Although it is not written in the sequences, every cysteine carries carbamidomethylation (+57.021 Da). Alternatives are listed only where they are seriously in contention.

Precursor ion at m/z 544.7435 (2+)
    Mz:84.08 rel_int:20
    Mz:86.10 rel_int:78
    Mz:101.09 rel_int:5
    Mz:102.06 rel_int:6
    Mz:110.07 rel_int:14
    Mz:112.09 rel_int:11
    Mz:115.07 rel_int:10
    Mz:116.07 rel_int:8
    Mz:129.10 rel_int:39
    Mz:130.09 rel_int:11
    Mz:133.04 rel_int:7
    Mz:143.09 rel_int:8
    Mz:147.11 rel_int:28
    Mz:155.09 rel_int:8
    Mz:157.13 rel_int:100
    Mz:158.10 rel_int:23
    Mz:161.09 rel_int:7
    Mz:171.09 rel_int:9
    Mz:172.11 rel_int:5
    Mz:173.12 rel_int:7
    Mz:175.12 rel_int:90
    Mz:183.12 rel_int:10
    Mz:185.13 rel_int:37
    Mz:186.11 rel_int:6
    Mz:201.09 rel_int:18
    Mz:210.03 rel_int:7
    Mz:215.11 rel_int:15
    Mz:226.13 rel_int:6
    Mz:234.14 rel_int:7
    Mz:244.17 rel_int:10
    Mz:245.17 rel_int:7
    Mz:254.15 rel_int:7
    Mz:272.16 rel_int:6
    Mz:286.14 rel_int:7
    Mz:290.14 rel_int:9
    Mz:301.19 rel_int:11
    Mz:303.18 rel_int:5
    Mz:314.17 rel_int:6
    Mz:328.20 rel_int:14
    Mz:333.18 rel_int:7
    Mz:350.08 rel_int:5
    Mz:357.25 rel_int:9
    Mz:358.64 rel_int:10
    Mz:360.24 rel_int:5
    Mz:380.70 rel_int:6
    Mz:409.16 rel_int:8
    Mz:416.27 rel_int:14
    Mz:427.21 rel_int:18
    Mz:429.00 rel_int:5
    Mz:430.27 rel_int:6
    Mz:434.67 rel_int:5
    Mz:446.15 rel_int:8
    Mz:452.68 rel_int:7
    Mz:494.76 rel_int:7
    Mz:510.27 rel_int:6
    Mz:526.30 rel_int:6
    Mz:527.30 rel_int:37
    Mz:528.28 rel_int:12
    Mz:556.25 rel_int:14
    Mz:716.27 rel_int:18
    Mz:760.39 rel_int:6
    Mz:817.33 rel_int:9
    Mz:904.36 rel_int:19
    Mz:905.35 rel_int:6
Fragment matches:
  175.12 y1
  290.14 y2
  427.21 y3
  556.25 y4
  716.27 y5
  358.64 y5++
  817.33 y6
  409.16 y6++
  904.36 y7
  452.68 y7++
  185.13 b2
  272.16 b3
  254.15 b3-H2O
  157.13 a2
  244.17 a3
  86.10 imm(L/I)
  102.06 imm(E)
  110.07 imm(H)
  112.09 imm(R-NH3)
  133.04 imm(C(cam))
Best hit: ALSTCEHDR - confident, 99%
Modified residues: only the fixed ones
Monoisotopic mass: 1087.4717 Da
Error: +0.7 ppm
Bonds covered: 7 of 8
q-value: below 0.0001
Source protein: Rootletin (Crocc, Q8CJ40)
Residues: 1748-1756
Precursor neutral mass: 1087.472 Da

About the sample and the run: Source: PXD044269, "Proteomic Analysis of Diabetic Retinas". Taxon: Mus musculus. Protein digestion was performed with trypsin. MS instrument: LTQ Orbitrap Velos.